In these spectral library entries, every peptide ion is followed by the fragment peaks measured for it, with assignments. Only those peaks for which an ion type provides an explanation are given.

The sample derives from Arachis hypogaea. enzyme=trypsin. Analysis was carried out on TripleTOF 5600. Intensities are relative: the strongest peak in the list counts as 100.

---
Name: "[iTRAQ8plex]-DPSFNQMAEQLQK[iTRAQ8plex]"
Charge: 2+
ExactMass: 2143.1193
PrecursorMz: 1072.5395
mass_to_charge: [420.240,446.204,579.373,604.326,705.306,751.399,865.445,1063.576,1124.531,1151.662,1195.577]
rel_int: [100,7,9,6,4,12,13,13,9,4,7]
ion: ["b1+","PSFN internal","y2+","b3+","PSFNQM internal","b4+","b5+","precursor-H2O++","b7+","y7+","b8+"]
How sure: 99%

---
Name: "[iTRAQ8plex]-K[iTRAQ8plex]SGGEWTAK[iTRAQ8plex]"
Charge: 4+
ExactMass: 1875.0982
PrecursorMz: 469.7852
mass_to_charge: [159.089,522.357,623.397,627.369,737.501,824.556,921.494,938.584,1039.641,1067.646,1336.761]
rel_int: [100,66,16,7,23,7,7,20,29,29,17]
ion: ["immonium W","y2+","y3+","b6++","b1+","b2+","y5-NH3+","b4+","a5+","b5+","b7-H2O+"]
How sure: 99%

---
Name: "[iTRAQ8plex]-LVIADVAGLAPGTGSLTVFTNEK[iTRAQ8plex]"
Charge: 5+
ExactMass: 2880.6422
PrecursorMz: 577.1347
mass_to_charge: [143.117,171.111,187.070,216.096,228.134,240.132,242.150,258.143,286.141,300.154,305.212,390.298,400.179,418.294,451.318,489.366,517.364,562.357,580.360,630.445,677.386,694.406,701.482,795.448,816.516,915.581,942.506,1043.647]
rel_int: [9,11,5,6,6,5,11,5,8,10,18,13,8,95,34,9,100,6,14,30,8,12,9,11,67,10,8,14]
ion: ["VA-CO internal","VA internal","AD internal","TN internal","VAG internal","GSL-H2O internal","AGL internal","GSL internal","ADV internal","IAD internal","intact tag","a1+","PGTGS internal","b1+","y1+","a2+","b2+","y2-H2O+","y2+","b3+","y3-NH3+","y3+","b4+","y4+","b5+","b6+","y5+","b8+"]
How sure: 99%

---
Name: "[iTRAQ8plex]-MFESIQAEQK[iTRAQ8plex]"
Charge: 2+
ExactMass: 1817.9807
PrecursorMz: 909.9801
mass_to_charge: [408.252,436.243,451.311,555.335,562.352,579.371,583.312,684.374,708.423,712.373,779.466,781.364,799.384,890.489,1040.533,1107.639,1383.727]
rel_int: [54,92,100,32,25,80,66,32,38,79,31,38,69,32,84,39,55]
ion: ["a1+","b1+","y1+","a2+","y2-NH3+","y2+","b2+","a3+","y3+","b3+","y4+","b4-H2O+","b4+","y5-NH3+","b6+","y7+","y9+"]
How sure: 99%